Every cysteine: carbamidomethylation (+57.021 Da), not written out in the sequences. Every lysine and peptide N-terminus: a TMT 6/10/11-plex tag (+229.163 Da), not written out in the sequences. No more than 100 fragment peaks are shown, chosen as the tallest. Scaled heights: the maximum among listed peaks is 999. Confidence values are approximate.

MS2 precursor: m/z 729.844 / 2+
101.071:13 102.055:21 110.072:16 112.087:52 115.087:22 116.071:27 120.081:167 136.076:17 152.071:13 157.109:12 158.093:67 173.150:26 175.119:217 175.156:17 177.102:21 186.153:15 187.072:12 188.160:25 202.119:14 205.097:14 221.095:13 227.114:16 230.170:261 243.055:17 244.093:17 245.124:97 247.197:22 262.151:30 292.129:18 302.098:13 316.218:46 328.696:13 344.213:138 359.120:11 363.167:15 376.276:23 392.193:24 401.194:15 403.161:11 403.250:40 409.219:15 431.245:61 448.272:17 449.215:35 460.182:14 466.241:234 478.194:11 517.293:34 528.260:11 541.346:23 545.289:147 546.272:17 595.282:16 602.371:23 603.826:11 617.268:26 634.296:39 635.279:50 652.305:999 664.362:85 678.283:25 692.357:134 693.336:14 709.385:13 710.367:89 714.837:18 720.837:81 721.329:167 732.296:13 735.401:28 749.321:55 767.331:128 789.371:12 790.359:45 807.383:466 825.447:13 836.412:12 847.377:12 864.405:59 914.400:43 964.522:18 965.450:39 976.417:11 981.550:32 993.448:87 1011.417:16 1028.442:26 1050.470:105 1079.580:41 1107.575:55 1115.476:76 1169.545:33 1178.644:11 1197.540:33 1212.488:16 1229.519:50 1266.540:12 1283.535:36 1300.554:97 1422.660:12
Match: NSNFN(deam)GEGFSR
How sure: almost certain, 99%
Elemental formula: C59[13C]4H92N17[15N]O22; Calculated monoisotopic mass: 1457.6738 Da; Intensity explained: 81%; Cleavages seen: 10 of 10; From protein: Probable quinol oxidase subunit 2 (qoxA, Q99V36); Protein positions: 199-209; Protein's organism: Staphylococcus aureus; Order not fixed by the main ion series: none
Ion assignments: immonium E = 102.055, immonium R-NH3 = 112.087, immonium F = 120.081, y1-H2O = 157.109, y1-NH3 = 158.093, y1 = 175.119, int GF-CO = 177.102, int GE = 187.072, int GF = 205.097, whole tag = 230.170, int GEG = 244.093, y2-NH3 = 245.124, y2 = 262.151, int GFS = 292.129, int N(deam)GE = 302.098, a1 = 316.218, b1 = 344.213, int N(deam)GEG = 359.120, y3-NH3 = 392.193, a2 = 403.250, y3 = 409.219, b2 = 431.245, y4-NH3 = 449.215, y4 = 466.241, a3 = 517.293, b3-NH3 = 528.260, b3 = 545.289, y5 = 595.282, y6-H2O = 634.296, y6-NH3 = 635.279, y6 = 652.305, a4 = 664.362, b4 = 692.357, p-H2O²⁺ = 720.837, p-NH3²⁺ = 721.329, y7-H2O = 749.321, y7 = 767.331, b5-H2O = 789.371, b5-NH3 = 790.359, b5 = 807.383, a6 = 836.412, b6-NH3 = 847.377, b6 = 864.405, y8 = 914.400, a7 = 965.450, b7-NH3 = 976.417, b7 = 993.448, y9-NH3 = 1011.417, y9 = 1028.442, b8 = 1050.470, y10 = 1115.476, a9 = 1169.545, b9 = 1197.540

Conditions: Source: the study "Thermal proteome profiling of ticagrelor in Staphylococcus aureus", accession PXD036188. The sample was sourced from Staphylococcus aureus. Experimental condition: tmt mix: ticagrelor doses and temperatures (2D thermal proteome profiling). The digestion used trypsin. Measured on Q Exactive.